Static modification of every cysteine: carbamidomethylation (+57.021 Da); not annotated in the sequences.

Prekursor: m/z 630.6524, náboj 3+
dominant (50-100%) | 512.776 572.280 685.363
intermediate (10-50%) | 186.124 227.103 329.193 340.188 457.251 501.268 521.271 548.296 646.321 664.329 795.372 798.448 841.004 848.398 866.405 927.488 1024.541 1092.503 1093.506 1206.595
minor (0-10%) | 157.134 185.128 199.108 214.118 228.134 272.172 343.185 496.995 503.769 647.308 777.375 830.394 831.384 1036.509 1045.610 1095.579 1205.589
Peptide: TGTLQYMAPEIIDQGPR 99%
Modified residues: none
Molecular formula: C82H132N22O27S
Theoretical neutral mass: 1888.9353 Da
Mass error: +0.0 ppm
Intensity explained: 87%
Precursor neutral mass: 1888.935 Da
Fragment assignments:
m/z 199.108: internal PE-CO
m/z 227.103: internal PE
m/z 272.172: y2
m/z 329.193: y3
m/z 340.188: internal PEI
m/z 343.185: y6 2+
m/z 457.251: y4
m/z 501.268: b5
m/z 503.769: y9-H2O 2+
m/z 512.776: y9 2+
m/z 548.296: y10 2+
m/z 572.280: y5
m/z 646.321: b6-H2O
m/z 647.308: b6-NH3
m/z 664.329: b6
m/z 685.363: y6
m/z 795.372: b7
m/z 798.448: y7
m/z 848.398: b8-H2O
m/z 866.405: b8
m/z 927.488: y8
m/z 1024.541: y9
m/z 1092.503: b10
m/z 1093.506: b10 M+1
m/z 1095.579: y10
m/z 1205.589: b11
m/z 1206.595: b11 M+1

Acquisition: Biological source: Homo sapiens. The data were collected using HCD fragmentation.